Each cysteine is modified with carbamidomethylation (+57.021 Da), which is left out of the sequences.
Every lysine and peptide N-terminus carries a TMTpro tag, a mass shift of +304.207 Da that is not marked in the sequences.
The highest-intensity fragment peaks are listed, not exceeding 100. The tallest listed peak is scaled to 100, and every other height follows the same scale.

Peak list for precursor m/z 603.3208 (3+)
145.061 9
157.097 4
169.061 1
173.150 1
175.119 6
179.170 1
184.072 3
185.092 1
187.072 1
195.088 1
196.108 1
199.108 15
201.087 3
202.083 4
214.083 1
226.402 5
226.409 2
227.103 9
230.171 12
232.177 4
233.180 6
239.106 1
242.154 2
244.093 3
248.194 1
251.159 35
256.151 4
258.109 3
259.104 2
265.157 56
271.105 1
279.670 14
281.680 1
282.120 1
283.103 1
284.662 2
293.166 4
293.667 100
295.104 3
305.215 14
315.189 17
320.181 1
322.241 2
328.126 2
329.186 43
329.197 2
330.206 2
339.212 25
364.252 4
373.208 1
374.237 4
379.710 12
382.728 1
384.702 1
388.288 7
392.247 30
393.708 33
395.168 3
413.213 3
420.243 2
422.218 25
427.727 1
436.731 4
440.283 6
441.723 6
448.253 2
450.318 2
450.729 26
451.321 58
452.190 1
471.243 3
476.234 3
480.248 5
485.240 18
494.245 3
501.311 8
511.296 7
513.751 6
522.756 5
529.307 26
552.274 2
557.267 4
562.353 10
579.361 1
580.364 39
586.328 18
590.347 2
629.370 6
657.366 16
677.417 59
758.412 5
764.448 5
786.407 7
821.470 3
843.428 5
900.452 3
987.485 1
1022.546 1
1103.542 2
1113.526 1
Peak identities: 451.321: y1, 580.364: y2, 677.417: y3, 339.212: y3++, 764.448: y4, 382.728: y4++, 821.470: y5, 1022.546: y8, 392.247: b1, 529.307: b2, 265.157: b2++, 586.328: b3, 293.667: b3++, 657.366: b4, 329.186: b4++, 786.407: b5, 393.708: b5++, 843.428: b6, 422.218: b6++, 900.452: b7, 450.729: b7++, 987.485: b8, 494.245: b8++, 522.756: b9++, 562.353: y2-H2O, 281.680: y2-H2O++, 330.206: y3-H2O++, 511.296: b2-H2O, 256.151: b2-H2O++, 284.662: b3-H2O++, 320.181: b4-H2O++, 384.702: b5-H2O++, 413.213: b6-H2O++, 441.723: b7-H2O++, 485.240: b8-H2O++, 513.751: b9-H2O++, 1113.526: b10-H2O, 557.267: b10-H2O++, 364.252: a1, 501.311: a2, 629.370: a4, 758.412: a5, 145.061: internal-GS, 157.097: internal-SP-CO, 169.061: internal-EG-H2O, 184.072: internal-GGS-H2O, 185.092: internal-SP, 187.072: internal-EG, 195.088: internal-HG, 199.108: internal-PE-CO, 201.087: internal-AE, 202.083: internal-GGS, 227.103: internal-PE, 244.093: internal-EGG, 258.109: internal-GAE, 259.104: internal-GGSG, 395.168: internal-HGAE, 305.215: tag ion
Assignment: SHGAEGGSGSPEK, confident
Modified residues: only the fixed ones; Intensity explained: 80%; Species: Rattus norvegicus

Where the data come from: Biological source: Rattus norvegicus. enzyme=trypsin. Spectra were recorded on Orbitrap Fusion using HCD fragmentation.